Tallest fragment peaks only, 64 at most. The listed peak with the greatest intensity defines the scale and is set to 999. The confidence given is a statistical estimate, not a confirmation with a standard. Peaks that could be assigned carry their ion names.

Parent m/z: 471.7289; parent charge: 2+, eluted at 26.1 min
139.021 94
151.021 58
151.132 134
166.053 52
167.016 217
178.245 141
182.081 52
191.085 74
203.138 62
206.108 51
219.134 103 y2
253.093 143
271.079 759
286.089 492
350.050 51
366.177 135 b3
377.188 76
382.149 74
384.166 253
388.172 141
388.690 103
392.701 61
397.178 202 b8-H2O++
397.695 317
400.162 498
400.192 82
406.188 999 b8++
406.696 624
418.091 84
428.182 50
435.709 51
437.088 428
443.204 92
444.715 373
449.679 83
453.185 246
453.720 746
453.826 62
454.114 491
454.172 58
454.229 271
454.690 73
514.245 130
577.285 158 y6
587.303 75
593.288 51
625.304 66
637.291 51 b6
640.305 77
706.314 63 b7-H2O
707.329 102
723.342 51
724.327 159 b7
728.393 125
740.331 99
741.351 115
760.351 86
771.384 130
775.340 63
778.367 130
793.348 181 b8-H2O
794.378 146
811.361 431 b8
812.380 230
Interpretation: EHVPSSSSI, probability 99%
Elemental formula: C39H63N11O16 | Calculated mass: 941.4454 Da | Intensity explained: 21% | Bond coverage: 4 of 8 | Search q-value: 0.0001 | Source protein: BCL2/adenovirus E1B 19 kDa protein-interacting protein 3-like (BNIP3L, O60238) | Residues: 58-66 | Taxon: Homo sapiens | Precursor neutral mass: 941.443 Da | Order not fixed by the main ion series: E1-V3, P4-S6

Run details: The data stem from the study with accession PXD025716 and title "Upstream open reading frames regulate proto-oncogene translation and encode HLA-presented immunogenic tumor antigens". The sample analysed here came from Homo sapiens. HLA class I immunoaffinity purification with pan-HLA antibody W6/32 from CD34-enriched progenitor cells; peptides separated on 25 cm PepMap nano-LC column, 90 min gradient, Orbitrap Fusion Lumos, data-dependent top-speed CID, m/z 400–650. Experimental condition: material: CD34-enriched hematopoietic progenitor cells from mobilized blood; clinical group: benign (no hematological malignancy); extract: HLA class I peptides (W6/32 immunoaffinity); method: nano-LC-MS/MS, Orbitrap Fusion Lumos, CID, positive. The peptides were measured without protease digestion. Peptide fragmentation: CID.